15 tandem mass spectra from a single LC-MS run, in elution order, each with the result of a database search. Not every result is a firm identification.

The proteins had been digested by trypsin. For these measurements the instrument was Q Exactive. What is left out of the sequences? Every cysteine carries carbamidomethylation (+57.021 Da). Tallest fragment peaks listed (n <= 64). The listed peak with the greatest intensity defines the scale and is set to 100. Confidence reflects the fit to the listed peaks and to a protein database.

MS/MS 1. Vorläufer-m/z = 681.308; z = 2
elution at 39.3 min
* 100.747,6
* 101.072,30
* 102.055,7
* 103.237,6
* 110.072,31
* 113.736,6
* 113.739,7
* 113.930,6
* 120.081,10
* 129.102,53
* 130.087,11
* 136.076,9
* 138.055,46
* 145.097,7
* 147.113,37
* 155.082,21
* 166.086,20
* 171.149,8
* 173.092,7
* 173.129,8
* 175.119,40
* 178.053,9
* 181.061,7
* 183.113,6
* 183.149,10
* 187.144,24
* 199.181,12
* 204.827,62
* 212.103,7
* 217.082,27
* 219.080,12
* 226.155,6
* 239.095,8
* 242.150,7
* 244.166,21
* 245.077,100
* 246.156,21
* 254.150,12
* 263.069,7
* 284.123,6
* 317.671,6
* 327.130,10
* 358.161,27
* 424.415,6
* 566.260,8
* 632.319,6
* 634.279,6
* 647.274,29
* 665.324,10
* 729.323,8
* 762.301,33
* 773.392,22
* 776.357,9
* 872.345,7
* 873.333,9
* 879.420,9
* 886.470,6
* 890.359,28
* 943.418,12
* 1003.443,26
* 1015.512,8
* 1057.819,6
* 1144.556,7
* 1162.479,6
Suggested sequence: DELLQDNDNER isolated at M+1
Confidence: high
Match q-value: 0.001; Residues whose order the peaks leave open: D1-E2, N7-E10
Peak assignments: 101.072 is imm(Q), 102.055 is imm(E), 175.119 is y1, 217.082 is a2, 245.077 is b2, 358.161 is b3, 647.274 is y5, 762.301 is y6, 872.345 is y7-H2O, 873.333 is y7-NH3, 890.359 is y7, 1003.443 is y8

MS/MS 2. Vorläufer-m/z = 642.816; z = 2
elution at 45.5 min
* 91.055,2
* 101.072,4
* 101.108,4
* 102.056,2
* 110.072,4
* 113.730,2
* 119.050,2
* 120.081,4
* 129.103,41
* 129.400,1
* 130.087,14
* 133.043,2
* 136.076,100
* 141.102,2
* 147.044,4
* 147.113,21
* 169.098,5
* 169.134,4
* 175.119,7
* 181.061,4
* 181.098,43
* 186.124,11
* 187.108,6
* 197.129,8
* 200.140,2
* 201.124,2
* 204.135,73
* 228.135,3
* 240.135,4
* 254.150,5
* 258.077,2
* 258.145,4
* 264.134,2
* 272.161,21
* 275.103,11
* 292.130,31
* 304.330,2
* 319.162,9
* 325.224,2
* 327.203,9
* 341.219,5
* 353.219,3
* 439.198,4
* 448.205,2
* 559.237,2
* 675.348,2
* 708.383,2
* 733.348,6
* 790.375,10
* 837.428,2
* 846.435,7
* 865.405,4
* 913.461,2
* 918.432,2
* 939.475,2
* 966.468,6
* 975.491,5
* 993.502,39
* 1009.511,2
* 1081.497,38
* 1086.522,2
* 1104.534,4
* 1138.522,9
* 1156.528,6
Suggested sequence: unassigned

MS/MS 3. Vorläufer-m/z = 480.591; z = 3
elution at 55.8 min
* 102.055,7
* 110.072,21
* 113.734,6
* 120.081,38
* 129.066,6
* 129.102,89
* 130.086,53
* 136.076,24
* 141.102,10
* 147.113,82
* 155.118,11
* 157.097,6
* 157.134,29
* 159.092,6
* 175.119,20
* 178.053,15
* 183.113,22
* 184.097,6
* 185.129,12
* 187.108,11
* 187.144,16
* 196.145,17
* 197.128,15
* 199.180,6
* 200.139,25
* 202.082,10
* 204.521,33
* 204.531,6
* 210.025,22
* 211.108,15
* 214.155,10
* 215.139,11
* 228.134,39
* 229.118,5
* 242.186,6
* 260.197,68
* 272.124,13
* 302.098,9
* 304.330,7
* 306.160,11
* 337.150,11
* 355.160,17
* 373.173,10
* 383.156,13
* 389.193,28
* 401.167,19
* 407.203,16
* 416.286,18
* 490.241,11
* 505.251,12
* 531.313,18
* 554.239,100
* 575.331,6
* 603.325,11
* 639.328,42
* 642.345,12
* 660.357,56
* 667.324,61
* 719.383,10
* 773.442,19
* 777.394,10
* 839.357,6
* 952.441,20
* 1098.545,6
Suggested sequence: unassigned

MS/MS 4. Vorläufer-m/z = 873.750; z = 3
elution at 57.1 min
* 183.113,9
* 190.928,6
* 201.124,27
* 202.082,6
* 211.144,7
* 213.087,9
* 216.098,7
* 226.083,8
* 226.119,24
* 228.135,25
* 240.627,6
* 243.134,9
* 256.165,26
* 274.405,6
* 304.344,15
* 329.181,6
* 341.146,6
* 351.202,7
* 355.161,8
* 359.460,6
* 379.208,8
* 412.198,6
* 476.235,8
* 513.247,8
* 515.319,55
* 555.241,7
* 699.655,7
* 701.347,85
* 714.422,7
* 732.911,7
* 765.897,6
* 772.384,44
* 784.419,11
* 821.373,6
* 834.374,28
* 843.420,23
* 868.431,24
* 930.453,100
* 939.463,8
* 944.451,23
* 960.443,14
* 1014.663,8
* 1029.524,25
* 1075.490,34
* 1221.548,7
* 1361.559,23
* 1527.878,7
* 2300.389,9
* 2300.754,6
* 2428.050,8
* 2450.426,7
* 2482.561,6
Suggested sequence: TAGPWQQVASSSSSSQVSAAPQEEAK isolated at M+1
Confidence: high
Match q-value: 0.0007; Residues whose order the peaks leave open: T1-W5, Q6-V8, S10-Q16, P21-Q22, E23-K26
Peak assignments: 201.124 is y2-NH3, 216.098 is int(SQ), 226.119 is int(PQ), 228.135 is int(QV), 329.181 is y3-H2O, 355.161 is int(PQE), 412.198 is int(PWQ), 476.235 is y4, 513.247 is b5, 555.241 is int(PQEEA), 701.347 is y6, 772.384 is y7, 843.420 is y8, 868.431 is b8, 930.453 is y9, 939.463 is b9, 1029.524 is y10

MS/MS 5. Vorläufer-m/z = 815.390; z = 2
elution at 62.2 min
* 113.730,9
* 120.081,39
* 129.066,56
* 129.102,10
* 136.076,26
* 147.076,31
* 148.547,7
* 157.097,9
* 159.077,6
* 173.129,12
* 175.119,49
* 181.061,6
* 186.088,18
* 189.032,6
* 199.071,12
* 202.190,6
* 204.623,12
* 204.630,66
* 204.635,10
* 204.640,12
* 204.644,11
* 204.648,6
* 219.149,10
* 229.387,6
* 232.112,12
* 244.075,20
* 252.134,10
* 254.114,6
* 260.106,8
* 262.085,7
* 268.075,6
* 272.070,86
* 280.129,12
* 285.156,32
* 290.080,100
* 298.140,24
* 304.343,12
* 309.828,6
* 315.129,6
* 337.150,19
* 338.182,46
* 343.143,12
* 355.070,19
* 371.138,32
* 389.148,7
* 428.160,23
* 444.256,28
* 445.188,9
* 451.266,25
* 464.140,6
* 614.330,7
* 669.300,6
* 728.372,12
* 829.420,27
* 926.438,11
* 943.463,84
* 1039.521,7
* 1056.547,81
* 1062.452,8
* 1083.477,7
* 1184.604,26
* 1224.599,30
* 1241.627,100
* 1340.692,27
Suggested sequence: ECVGQLNTNYIYR
Confidence: moderate
Peak assignments: 129.102 is int(VG-CO), 136.076 is imm(Y), 157.097 is int(VG), 175.119 is y1, 186.088 is int(GQ), 232.112 is int(CV-CO), 260.106 is int(CV), 262.085 is a2, 272.070 is b2-H2O, 285.156 is int(VGQ), 290.080 is b2, 338.182 is y2, 371.138 is b3-H2O, 389.148 is b3, 428.160 is b4-H2O, 445.188 is int(CVGQ), 451.266 is y3, 614.330 is y4, 669.300 is b6-H2O, 728.372 is y5, 829.420 is y6, 926.438 is y7-NH3, 943.463 is y7, 1039.521 is y8-NH3, 1056.547 is y8, 1184.604 is y9, 1224.599 is y10-NH3, 1241.627 is y10, 1340.692 is y11

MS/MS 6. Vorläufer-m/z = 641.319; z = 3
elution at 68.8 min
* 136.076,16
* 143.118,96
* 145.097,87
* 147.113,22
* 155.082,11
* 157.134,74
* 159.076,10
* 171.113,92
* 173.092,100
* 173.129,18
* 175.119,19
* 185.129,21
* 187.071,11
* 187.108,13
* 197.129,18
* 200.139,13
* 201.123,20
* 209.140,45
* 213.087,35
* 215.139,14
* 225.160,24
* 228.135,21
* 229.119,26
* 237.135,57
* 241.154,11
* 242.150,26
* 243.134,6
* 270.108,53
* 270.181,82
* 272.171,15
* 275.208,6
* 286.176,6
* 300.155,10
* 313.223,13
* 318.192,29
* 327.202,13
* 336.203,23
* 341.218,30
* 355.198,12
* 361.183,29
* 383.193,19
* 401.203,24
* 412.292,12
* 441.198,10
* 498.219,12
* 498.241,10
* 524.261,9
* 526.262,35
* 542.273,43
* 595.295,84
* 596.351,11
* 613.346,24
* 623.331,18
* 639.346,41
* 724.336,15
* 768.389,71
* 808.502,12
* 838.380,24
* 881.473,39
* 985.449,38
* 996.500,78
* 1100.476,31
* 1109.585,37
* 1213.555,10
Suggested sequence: GIVAVGPDLDFNEPHGRE
Confidence: very high
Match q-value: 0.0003; Residues whose order the peaks leave open: G1-I2, V5-D8, G16-E18
Peak assignments: 143.118 is a2, 171.113 is b2, 228.135 is int(AVG), 270.108 is int(GPD), 270.181 is b3, 313.223 is a4, 327.202 is int(VAVG), 341.218 is b4, 361.183 is y3, 383.193 is int(GPDL), 441.198 is int(PDLD), 498.241 is y4, 595.295 is y5, 724.336 is y6, 838.380 is y7, 985.449 is y8, 1100.476 is y9, 1213.555 is y10

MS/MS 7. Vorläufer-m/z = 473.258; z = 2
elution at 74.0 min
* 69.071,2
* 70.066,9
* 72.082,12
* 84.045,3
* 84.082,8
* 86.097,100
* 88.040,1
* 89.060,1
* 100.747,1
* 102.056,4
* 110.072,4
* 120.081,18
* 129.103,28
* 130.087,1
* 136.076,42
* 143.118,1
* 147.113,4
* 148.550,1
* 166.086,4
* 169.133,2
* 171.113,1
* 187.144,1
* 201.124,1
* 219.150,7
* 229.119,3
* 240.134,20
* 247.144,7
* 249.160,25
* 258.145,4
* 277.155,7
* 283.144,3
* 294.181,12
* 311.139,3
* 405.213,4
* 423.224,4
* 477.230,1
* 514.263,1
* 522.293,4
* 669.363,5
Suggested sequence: IYFVEKF
Confidence: moderate
Peak assignments: 72.082 is imm(V), 84.045 is imm(E-H2O), 84.082 is imm(K-NH3), 86.097 is imm(L/I), 102.056 is imm(E), 120.081 is imm(F), 136.076 is imm(Y), 166.086 is y1, 201.124 is int(VE-CO), 219.150 is int(FV-CO), 229.119 is int(VE), 240.134 is int(EK-H2O), 247.144 is int(FV), 249.160 is a2, 258.145 is int(EK), 277.155 is b2, 283.144 is int(YF-CO), 294.181 is y2, 311.139 is int(YF), 405.213 is y3-H2O, 423.224 is y3, 522.293 is y4, 669.363 is y5

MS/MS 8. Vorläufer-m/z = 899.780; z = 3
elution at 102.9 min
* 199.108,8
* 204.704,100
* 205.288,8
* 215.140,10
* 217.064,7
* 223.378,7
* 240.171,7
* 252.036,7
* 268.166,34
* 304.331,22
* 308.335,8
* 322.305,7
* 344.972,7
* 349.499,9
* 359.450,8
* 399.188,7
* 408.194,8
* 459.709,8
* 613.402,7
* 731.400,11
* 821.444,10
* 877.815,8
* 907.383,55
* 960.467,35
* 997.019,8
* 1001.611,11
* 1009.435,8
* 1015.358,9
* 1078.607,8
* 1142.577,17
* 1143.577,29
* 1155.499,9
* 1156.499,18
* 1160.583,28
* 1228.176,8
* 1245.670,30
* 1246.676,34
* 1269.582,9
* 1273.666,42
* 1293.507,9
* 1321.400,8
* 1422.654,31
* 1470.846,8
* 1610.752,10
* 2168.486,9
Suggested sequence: RFALGWNDISIPGLFTPECTTDGK isolated at M+2
Confidence: high
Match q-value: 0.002; Residues whose order the peaks leave open: R1-W6, N7-D8, I9-S10, P12-L14, F15-T16, P17-K24
Peak assignments: 268.166 is int(IPG), 731.400 is b6, 907.383 is y8, 960.467 is b8, 1142.577 is b10-H2O, 1143.577 is b10-H2O 13C, 1155.499 is y10, 1156.499 is y10 13C, 1160.583 is b10, 1245.670 is a11, 1246.676 is a11 13C, 1273.666 is b11, 1422.654 is y13

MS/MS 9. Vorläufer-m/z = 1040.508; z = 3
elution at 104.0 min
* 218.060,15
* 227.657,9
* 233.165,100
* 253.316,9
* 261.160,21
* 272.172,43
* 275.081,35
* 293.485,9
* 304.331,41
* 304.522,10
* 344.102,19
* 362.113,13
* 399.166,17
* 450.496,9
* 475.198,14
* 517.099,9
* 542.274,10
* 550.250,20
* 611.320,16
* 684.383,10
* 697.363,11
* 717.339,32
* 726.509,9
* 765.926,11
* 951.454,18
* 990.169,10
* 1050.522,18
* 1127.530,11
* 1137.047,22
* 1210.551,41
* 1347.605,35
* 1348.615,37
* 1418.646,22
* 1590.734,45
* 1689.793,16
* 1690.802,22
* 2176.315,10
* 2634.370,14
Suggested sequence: FICGGSLIAPDWIVTAAHCVASSRPPSSY
Confidence: high
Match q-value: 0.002; Residues whose order the peaks leave open: F1-I2, C3-I13, T15-A16, A21-R24, P25-Y29
Peak assignments: 218.060 is int(CG), 233.165 is a2, 261.160 is b2, 275.081 is int(CGG), 362.113 is int(CGGS), 399.166 is int(PDW), 550.250 is y5, 611.320 is int(PDWIV), 717.339 is b7-H2O, 951.454 is y9, 1050.522 is y10, 1127.530 is y21-H2O^2+, 1210.551 is y11, 1347.605 is y12, 1348.615 is y12 13C, 1418.646 is y13, 1590.734 is y15, 1689.793 is y16, 1690.802 is y16 13C

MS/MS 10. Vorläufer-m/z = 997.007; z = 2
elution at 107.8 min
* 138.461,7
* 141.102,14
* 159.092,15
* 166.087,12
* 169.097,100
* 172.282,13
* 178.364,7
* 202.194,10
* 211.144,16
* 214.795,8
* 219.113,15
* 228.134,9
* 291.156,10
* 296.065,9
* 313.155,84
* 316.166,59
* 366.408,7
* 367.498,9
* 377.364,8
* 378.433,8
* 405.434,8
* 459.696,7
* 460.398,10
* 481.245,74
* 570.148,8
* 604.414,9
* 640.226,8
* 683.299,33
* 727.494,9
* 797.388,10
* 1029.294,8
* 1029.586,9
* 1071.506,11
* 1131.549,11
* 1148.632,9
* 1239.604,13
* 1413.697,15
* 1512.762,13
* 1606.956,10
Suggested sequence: SITDHEIFQSVVGVPAFF
Confidence: high
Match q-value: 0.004; Residues whose order the peaks leave open: S1-E6, I7-Q9, S10-G13, P15-A16
Peak assignments: 166.087 is y1, 313.155 is y2, 316.166 is int(PAF), 481.245 is y4, 683.299 is b6, 1071.506 is b9, 1239.604 is b11-H2O, 1413.697 is b13, 1512.762 is b14

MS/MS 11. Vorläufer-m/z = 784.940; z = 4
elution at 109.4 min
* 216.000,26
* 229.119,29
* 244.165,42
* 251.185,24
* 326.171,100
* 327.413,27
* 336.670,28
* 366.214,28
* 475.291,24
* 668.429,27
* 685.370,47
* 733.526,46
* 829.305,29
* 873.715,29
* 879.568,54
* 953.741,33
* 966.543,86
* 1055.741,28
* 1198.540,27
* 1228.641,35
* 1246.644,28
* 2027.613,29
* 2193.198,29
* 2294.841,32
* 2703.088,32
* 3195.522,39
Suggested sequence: LGVKPLASIVGFADASVAPIDFPIAPAAAMPK isolated at M+2
Confidence: low
Peak assignments: 244.165 is y2, 326.171 is int(PID), 685.370 is y7, 879.568 is b9, 966.543 is y10, 1228.641 is y12

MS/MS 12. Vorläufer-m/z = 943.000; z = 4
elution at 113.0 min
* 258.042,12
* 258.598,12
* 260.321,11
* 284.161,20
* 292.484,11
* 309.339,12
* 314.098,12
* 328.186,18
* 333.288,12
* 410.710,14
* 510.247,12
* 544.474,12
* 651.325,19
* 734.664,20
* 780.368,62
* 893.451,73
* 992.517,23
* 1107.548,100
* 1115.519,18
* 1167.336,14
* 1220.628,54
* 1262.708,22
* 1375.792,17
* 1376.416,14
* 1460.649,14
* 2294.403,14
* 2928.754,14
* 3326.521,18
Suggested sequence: VWDHLEIVDLLDSEDTTNLALLTRPELGITFTK isolated at M+1
Confidence: high
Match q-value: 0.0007; Residues whose order the peaks leave open: V1-L5, L11-L21, T23-K33
Peak assignments: 328.186 is int(IVD), 651.325 is b5, 780.368 is b6, 893.451 is b7, 992.517 is b8, 1107.548 is b9, 1220.628 is b10, 1262.708 is y11, 1375.792 is y12

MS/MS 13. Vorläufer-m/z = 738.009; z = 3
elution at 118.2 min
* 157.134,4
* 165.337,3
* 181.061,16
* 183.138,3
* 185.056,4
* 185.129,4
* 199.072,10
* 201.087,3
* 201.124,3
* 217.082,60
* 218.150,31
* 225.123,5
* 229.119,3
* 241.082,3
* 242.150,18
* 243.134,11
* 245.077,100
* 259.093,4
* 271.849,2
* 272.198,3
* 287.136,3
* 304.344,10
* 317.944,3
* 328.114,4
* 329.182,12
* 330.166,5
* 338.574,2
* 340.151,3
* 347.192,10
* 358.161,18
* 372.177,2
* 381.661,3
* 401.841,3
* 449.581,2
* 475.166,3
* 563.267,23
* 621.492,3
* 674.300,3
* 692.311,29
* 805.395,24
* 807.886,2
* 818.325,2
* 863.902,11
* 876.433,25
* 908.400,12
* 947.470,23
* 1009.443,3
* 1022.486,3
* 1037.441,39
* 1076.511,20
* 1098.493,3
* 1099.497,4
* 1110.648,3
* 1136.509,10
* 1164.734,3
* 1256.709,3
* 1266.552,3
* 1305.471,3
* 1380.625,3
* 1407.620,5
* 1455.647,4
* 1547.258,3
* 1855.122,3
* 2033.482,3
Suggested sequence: DELQSALEEVEAALESEEAK and a sodium ion in place of a proton (+21.982 Da), position not fixed by the fragments
Confidence: high
Peak assignments: 157.134 is int(AL-CO), 185.129 is int(AL), 201.087 is int(EA), 201.124 is y2-NH3, 217.082 is a2, 218.150 is y2, 225.123 is int(EL-H2O), 229.119 is int(EV), 241.082 is int(EE-H2O), 242.150 is int(LQ), 243.134 is int(EL), 245.077 is b2, 259.093 is int(EE), 287.136 is int(QSA), 329.182 is y3-H2O, 330.166 is a3, 340.151 is b3-H2O, 347.192 is y3, 358.161 is b3, 475.166 is int(ESEE), 563.267 is y5, 674.300 is y6-H2O, 692.311 is y6, 805.395 is y7, 863.902 is y16^2+, 876.433 is y8, 908.400 is b8, 947.470 is y9, 1009.443 is a9, 1037.441 is b9, 1076.511 is y10, 1136.509 is b10, 1407.620 is b13, 1455.647 is y13

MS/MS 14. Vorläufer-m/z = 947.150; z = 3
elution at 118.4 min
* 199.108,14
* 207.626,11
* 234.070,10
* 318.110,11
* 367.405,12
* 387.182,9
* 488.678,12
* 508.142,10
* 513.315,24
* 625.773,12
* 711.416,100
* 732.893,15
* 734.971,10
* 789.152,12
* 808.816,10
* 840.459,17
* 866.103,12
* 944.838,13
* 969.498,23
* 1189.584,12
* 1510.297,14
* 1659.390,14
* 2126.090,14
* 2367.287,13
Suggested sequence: ESPLPTEILDIVDN[Deamidated]LGYEEPTPIQR
Confidence: low
Alternative assignments: ESPLPTEILDIVDNLGYEEPTPIQR isolated at M+1 (very low)
The extra dalton could be deamidation or an isotope peak.
Peak assignments (top candidate): 199.108 is int(PT), 513.315 is y4, 711.416 is y6, 840.459 is y7, 969.498 is y8, 1189.584 is y10

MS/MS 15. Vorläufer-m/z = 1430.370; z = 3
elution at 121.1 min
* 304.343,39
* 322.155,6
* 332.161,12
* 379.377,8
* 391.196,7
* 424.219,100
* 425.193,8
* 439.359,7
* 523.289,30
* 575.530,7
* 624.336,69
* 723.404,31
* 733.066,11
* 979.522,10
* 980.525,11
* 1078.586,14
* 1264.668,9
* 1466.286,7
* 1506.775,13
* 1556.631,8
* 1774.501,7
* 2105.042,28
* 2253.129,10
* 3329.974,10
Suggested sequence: LLNDMGAWGSIAVPYASTGMFPN[Deamidated]GDTINQWVQQVTVGGYK isolated at M+2
Confidence: low
Alternative assignments: LLNDMGAWGSIAVPYASTGMFPNGDTINQWVQQVTVGGYK isolated at M+3 (very low)
The extra dalton could be deamidation or an isotope peak.
Peak assignments (top candidate): 332.161 is int(PYA), 424.219 is y4, 523.289 is y5, 624.336 is y6, 723.404 is y7, 979.522 is y9, 980.525 is y9 13C, 1078.586 is y10, 1264.668 is y11, 1506.775 is y13, 2105.042 is y19